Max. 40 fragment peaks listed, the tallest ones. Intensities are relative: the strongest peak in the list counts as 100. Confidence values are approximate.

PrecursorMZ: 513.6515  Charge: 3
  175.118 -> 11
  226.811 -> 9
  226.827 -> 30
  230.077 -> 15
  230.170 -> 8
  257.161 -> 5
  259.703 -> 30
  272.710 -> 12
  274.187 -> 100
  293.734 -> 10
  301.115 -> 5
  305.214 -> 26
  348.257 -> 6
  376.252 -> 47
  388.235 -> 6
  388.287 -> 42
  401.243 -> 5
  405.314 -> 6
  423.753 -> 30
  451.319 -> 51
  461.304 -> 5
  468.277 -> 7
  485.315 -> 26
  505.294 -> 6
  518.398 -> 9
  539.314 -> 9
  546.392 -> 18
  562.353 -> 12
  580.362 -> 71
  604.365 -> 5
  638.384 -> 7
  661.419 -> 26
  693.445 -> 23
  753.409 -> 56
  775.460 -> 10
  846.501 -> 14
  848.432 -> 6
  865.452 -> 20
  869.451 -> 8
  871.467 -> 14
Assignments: 301.115 is internal-DNA, 305.214 is whole tag, 388.235 is b4^2, 405.314 is a1, 423.753 is b5^2, 451.319 is y1, 518.398 is a2, 546.392 is b2, 562.353 is y2-H2O, 580.362 is y2, 661.419 is b3, 693.445 is y3, 775.460 is b4, 846.501 is b5
Peptide: K[TMTpro]IDNALEK[TMTpro], 90%
PTMs: a TMTpro tag on K1 and a TMTpro tag on K8
Theoretical neutral mass: 1537.9325 Da
Protein match: Small ribosomal subunit protein uS19 (rpsS, Q6MJ18)
Protein positions: 18-25
Organism: Bdellovibrio bacteriovorus
Observed mass: 1537.933 Da
Residues whose order the peaks leave open: K1-I2

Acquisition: The sample was digested using trypsin. Spectra were acquired on Orbitrap Fusion Lumos.